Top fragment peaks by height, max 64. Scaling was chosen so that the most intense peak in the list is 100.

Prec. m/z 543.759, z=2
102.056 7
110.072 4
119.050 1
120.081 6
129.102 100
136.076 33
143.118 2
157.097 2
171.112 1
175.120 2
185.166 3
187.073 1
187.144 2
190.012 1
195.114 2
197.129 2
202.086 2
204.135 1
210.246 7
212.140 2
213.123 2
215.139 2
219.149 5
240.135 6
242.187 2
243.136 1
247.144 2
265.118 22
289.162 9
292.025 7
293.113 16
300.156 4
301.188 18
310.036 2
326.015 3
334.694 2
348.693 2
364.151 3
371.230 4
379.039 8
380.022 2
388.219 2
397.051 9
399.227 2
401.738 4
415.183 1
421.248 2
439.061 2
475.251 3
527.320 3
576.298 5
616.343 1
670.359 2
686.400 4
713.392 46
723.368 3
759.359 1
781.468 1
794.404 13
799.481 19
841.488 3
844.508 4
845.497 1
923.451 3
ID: YEAFTSSPGK (confidence 99%)
Source protein: Uncharacterized isomerase YfhB (yfhB, O31570); Protein positions: 9-18; Precursor neutral mass: 1085.503 Da; Residues the ladder does not order: G9-K10
Annotation: 129.102 y1-H2O, 136.076 imm(Y), 265.118 a2, 301.188 y3, 293.113 b2, 794.404 y8, 102.056 imm(E), 120.081 imm(F), 576.298 y6, 723.368 y7, 364.151 b3, 475.251 y5, 923.451 y9, 388.219 y4, 204.135 y2

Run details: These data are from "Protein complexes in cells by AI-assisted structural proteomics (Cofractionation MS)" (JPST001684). The sample was obtained from Bacillus subtilis subsp. subtilis str. 168. Sample details: strain: 168. Cleaved with trypsin. Instrument for these spectra: Q Exactive.